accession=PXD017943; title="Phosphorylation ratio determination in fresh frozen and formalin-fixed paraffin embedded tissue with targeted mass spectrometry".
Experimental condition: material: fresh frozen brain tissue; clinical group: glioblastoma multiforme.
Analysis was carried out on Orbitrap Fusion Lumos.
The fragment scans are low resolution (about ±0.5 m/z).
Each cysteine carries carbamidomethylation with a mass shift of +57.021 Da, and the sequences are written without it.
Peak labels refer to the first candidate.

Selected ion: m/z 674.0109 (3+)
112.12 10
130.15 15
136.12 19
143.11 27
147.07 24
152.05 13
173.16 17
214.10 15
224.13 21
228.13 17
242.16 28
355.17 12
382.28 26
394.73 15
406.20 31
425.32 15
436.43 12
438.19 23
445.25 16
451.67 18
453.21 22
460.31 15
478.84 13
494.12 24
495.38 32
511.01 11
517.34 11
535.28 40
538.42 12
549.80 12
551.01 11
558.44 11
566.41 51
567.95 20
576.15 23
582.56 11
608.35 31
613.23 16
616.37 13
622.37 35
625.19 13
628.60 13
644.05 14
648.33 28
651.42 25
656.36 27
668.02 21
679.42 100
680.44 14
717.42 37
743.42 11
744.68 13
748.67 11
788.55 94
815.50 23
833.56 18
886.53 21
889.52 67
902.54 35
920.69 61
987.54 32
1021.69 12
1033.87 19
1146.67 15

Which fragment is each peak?
y1 147.07; y3 406.20; y4 535.28; y5 648.33; y7 886.53; y8 987.54; b6 453.21; b7 566.41; b8 679.42; b10 833.56; b11 920.69; b13²⁺ 567.95; b16²⁺ 743.42; y1-NH3 130.15; y2-H2O 228.13; y6-H3PO4 717.42; y7-H3PO4 788.55; y8-H3PO4 889.52; y11-H3PO4 1146.67; b11-H2O 902.54; a8 651.42; b12²⁺ or y4-H2O 517.34; y12-H3PO4²⁺ or y11²⁺ 622.37; y6 or b10-H2O 815.50; precursor-H2O³⁺ 668.02; b8 iso1 680.44

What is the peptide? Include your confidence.
APGGGLILPGSLTAS(+79.97)LECVK - almost certain

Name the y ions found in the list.
y1, y3, y4, y5, y7 and y8.

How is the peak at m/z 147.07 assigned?
The annotation at m/z 147.07 is y1, which stands for the last residue (K), charge 1+.

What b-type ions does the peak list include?
b6, b7, b8, b10, b11, b13 and b16.

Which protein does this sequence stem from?
APC membrane recruitment protein 2 (AMER2, Q8N7J2), residues 219 to 238.